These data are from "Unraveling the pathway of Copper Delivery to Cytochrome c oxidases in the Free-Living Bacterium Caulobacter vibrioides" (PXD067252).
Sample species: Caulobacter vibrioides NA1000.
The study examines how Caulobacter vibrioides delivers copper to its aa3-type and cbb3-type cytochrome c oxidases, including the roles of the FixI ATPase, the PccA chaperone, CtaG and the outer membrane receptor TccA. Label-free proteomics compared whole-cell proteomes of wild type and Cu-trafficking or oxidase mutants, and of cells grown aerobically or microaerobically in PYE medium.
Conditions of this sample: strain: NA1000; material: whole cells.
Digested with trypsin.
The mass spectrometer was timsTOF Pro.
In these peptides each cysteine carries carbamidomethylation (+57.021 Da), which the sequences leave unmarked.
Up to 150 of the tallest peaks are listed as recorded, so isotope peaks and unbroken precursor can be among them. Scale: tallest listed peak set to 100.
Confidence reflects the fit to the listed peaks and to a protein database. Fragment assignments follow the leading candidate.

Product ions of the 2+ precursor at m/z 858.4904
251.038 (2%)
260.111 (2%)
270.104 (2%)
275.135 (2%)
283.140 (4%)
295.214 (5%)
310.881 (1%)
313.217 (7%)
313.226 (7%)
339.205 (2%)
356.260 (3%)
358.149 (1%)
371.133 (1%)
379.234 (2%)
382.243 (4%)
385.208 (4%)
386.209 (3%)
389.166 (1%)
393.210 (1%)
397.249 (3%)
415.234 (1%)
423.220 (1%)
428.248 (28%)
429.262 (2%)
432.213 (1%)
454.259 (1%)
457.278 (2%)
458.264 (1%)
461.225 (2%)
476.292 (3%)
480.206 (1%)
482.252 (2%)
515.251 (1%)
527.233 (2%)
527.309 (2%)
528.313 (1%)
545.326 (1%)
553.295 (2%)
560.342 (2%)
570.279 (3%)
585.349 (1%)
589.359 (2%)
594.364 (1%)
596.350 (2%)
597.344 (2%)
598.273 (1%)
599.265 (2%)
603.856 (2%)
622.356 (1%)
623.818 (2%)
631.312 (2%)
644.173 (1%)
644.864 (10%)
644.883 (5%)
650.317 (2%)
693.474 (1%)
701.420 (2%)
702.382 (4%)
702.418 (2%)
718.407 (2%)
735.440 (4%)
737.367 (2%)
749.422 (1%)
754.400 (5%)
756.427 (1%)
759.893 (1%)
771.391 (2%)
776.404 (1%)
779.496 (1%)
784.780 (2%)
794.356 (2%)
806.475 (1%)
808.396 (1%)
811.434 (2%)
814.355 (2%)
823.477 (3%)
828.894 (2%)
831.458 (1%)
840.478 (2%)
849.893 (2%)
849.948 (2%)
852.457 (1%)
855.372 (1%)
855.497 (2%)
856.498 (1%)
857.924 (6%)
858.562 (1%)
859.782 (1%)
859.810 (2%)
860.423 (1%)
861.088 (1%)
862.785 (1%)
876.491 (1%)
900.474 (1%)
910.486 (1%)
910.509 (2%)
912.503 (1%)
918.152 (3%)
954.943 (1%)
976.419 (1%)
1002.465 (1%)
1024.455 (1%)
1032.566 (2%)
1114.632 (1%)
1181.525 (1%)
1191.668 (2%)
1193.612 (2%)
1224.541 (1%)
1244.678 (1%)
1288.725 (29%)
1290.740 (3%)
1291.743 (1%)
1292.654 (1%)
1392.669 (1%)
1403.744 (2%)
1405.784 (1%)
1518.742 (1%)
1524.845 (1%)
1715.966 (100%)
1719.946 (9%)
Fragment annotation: 295.21 [b3-H2O] | 313.23 [b3] | 379.23 [int PPLA] | 428.25 [b4] | 458.26 [y4-H2O] | 476.29 [y4] | 482.25 [b10-NH3 2+] | 553.30 [int PPLASS] | 589.36 [y5] | 594.36 [a6] | 596.35 [y11 2+] | 622.36 [b6] | 644.86 [y12 2+] | 702.38 [y13 2+] | 718.41 [b7-NH3] | 735.44 [b7] | 806.48 [b8] | 823.48 [y7] | 876.49 [b9-NH3] | 910.51 [y8] | 1191.67 [y11] | 1288.73 [y12] | 1403.74 [y13] | 1524.85 [b15-NH3] | 1715.97 [parent]
Best match: AKIDPPLASSFITTVR 99%
Mods: none | Calculated mass: 1714.9618 Da | Mass error: +2.6 ppm | Bonds covered: 9 of 15 | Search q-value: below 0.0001 | Measured neutral mass: 1714.966 Da